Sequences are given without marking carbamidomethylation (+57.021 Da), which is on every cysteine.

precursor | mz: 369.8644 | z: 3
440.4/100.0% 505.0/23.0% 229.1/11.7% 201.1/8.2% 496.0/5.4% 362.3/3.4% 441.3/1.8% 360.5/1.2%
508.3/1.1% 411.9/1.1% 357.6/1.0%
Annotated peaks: y6 2+ 362.3, y8 2+ +GV 440.4, y9 2+ +E 505.0, b2 +VE 229.1, y9-H2O 2+ 496.0, a2 201.1
Match: VEGVSKGFER
Estimated probability: 99%
Modifications: none
Theoretical neutral mass: 1106.5720 Da
Precursor error: -0.6 ppm
Intensity explained: 96%
Bond coverage: 3 of 9
From protein: Large ribosomal subunit protein uL6 (rplF, P46898)
Taxon: Bacillus subtilis
Precursor neutral mass: 1106.571 Da

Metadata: The sample was obtained from Bacillus subtilis subsp. subtilis str. 168. The sample: strain: 168 trp+; material: cells (intracellular proteins); extract: Arg-C digest; method: LTQ Orbitrap Elite, CID. The peptide ions were fragmented by CID. The fragment scans are low resolution (about ±0.5 m/z).